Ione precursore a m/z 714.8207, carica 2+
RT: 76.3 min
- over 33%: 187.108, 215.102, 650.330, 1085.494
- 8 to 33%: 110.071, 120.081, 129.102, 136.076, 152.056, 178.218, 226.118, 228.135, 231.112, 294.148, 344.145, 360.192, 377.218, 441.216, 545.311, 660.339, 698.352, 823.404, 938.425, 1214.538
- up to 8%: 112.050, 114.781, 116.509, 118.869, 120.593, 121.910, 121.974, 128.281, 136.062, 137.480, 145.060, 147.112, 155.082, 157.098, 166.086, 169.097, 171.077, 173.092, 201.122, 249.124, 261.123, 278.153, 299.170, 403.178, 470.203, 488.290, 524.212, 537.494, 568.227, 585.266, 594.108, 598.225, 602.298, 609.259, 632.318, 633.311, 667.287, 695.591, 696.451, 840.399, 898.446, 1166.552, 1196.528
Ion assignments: {"147.112": "y1", "278.153": "y2", "488.290": "y4", "545.311": "y5", "660.339": "y6", "823.404": "y7", "938.425": "y8", "1085.494": "y9", "1214.538": "y10", "215.102": "b2", "344.145": "b3", "129.102": "y1-H2O", "261.123": "y2-NH3", "1196.528": "y10-H2O", "187.108": "a2", "155.082": "int. GP", "120.081": "imm(F)", "136.076": "imm(Y)"}
Best hit: DVEFDYDGPLMK
How sure: 0.99
Could also be: none in contention
Molecular formula: C64H93N13O22S
Error: -0.7 ppm
Intensity explained: 46%
Backbone bonds with an ion: 9 of 11
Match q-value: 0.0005
Precursor neutral mass: 1427.627 Da

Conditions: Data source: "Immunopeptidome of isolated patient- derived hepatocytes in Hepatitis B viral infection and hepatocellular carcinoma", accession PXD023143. The sample analysed here came from Homo sapiens. The spectra come from peptides that were not subjected to protease digestion. Instrument: Orbitrap Fusion Lumos, HCD.